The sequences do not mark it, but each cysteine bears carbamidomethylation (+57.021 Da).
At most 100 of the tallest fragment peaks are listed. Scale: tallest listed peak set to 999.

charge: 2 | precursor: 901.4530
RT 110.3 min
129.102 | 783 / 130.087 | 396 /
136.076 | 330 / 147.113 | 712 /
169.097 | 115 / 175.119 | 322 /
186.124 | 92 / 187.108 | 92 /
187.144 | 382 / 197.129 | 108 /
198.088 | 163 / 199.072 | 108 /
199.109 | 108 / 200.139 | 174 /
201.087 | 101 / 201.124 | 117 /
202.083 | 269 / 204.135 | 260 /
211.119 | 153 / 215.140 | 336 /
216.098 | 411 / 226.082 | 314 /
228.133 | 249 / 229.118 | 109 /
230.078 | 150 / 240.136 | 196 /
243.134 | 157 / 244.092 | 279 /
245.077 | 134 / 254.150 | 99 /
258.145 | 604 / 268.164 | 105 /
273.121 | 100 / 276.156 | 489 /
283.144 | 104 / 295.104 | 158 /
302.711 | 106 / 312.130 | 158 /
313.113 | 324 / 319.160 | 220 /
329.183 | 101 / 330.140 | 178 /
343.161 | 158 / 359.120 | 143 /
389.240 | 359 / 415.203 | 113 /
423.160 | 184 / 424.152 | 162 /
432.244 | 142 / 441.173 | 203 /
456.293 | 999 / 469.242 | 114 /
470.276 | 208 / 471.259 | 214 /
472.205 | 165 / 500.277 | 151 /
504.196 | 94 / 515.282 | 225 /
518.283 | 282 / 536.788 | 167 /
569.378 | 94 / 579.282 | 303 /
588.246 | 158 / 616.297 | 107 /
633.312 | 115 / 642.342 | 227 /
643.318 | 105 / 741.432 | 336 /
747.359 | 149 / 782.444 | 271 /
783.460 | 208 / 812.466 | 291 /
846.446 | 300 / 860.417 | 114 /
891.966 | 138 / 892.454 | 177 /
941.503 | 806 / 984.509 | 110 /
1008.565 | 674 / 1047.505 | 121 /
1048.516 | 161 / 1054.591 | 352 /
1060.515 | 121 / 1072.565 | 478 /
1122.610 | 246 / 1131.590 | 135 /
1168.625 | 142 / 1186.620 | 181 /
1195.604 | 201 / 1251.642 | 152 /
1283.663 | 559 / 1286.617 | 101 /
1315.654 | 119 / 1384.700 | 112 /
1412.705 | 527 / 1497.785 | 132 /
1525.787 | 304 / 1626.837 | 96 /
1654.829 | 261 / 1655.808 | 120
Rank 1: TINSAENPGMM(ox)AIPLAR - tentative; TINSAENPGM(ox)MAIPLAR - tentative
Fragment annotation (best match):
175.119: y1
187.144: a2
197.129: b2-H2O
215.140: b2
329.183: b3
456.293: y4
469.242: b5-H2O
536.788: y10 2+
569.378: y5
616.297: b6
892.454: precursor-H2O 2+
1008.565: y10-CH4SO
1072.565: y10
1122.610: y11-CH4SO
1186.620: y11
1315.654: y12
Looks chimeric with: ARLEATVAEINDELEK [z=2] - y1 147.113, y2 276.156, y3 389.240, b4 470.276, y4 518.283, y5 633.312, b7 741.432, b8 812.466, b9 941.503, b10 1054.591, y9 1060.515, b12 1283.663, b13 1412.705, b14 1525.787, b15 1654.829

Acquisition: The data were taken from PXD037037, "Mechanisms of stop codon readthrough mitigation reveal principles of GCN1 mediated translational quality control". The study covers Caenorhabditis elegans and Homo sapiens. Digestion of the proteins employed trypsin. For these measurements the instrument was Q Exactive HF and fragmentation was done by HCD.